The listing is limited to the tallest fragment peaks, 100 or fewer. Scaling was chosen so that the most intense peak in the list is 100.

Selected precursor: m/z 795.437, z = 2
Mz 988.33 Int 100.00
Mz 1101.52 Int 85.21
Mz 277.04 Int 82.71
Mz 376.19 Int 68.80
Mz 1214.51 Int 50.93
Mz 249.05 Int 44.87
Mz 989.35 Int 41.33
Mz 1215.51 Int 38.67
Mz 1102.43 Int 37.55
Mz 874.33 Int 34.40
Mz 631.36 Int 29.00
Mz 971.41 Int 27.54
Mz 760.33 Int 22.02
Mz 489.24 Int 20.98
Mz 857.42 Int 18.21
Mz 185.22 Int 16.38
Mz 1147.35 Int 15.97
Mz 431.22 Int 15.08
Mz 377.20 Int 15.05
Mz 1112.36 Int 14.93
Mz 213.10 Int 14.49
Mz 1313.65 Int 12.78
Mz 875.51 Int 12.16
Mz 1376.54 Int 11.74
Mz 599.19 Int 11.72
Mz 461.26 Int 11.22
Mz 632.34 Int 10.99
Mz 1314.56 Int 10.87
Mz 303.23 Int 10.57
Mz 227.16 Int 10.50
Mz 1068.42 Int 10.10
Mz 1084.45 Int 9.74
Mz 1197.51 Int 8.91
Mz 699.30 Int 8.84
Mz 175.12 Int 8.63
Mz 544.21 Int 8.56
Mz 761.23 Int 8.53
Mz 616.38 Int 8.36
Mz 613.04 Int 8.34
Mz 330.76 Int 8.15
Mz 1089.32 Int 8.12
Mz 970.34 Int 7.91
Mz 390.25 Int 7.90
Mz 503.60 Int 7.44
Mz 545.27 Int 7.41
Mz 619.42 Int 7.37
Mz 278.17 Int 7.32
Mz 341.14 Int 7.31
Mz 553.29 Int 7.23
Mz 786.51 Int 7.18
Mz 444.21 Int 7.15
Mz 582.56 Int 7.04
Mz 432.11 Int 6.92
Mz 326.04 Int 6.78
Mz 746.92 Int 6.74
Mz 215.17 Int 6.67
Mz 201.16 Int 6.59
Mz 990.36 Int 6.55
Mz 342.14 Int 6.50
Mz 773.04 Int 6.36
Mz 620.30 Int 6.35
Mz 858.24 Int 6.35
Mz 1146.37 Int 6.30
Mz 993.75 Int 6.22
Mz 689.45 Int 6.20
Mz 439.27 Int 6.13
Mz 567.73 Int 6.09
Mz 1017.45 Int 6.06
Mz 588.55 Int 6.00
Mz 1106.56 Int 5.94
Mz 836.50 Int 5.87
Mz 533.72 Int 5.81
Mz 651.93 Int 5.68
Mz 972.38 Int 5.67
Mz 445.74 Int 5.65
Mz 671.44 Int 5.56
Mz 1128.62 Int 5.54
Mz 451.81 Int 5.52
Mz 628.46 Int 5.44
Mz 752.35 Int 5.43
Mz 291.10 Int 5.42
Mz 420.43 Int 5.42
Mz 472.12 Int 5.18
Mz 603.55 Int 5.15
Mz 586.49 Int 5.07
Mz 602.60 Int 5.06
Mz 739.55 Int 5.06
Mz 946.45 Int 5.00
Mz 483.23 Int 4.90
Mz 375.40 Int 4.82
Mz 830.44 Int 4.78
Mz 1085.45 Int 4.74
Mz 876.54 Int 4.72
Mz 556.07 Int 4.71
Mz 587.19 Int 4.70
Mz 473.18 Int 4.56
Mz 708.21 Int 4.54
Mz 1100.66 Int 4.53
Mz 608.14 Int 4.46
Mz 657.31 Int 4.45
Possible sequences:
1) LYVLLNNESLQQR, 99%
Intensity explained: 67%
Protein: Glycosyltransferase, group 1 family protein (HMPREF0389_01549, D6GTW0)
Species: Filifactor alocis
Order taken from the database: L1-Y2
Fragment annotation:
- 175.12: y1
- 249.05: a2
- 277.04: b2
- 303.23: y2
- 376.19: b3
- 377.20: b3 13C
- 431.22: y3
- 461.26: a4
- 489.24: b4
- 544.21: y4
- 631.36: y5
- 632.34: y5 13C
- 657.31: y11^2
- 699.30: b6-17
- 760.33: y6
- 761.23: y6 13C
- 786.51: precursor-18^2
- 830.44: b7
- 857.42: y7-17
- 858.24: y7-17 13C
- 874.33: y7
- 875.51: y7 13C
- 970.34: y8-18
- 971.41: y8-17
- 972.38: y8-17 13C
- 988.33: y8
- 989.35: y8 13C
- 1084.45: y9-17
- 1085.45: y9-17 13C
- 1101.52: y9
- 1102.43: y9 13C
- 1197.51: y10-17
- 1214.51: y10
- 1215.51: y10 13C
- 1313.65: y11
- 1314.56: y11 13C

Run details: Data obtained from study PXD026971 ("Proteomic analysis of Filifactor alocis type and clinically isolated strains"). Taxon: Filifactor alocis. Plate-grown cells (FAA, anaerobic, 3 days) suspended in PBS, digested with PreOmics iST kit; nano-LC C18 (EASY-Spray) 110 min gradient, Orbitrap Fusion DDA, HCD ion trap MS/MS; pooled reference sample for Progenesis label-free quantification. Experimental condition: material: cells; medium: fastidious anaerobe agar; time: 3 days; extract: tryptic digest (PreOmics iST). Protease used: trypsin. Instrument: Orbitrap Fusion (fragmentation by HCD). Fragment masses are of low resolution, good to about 0.5 m/z.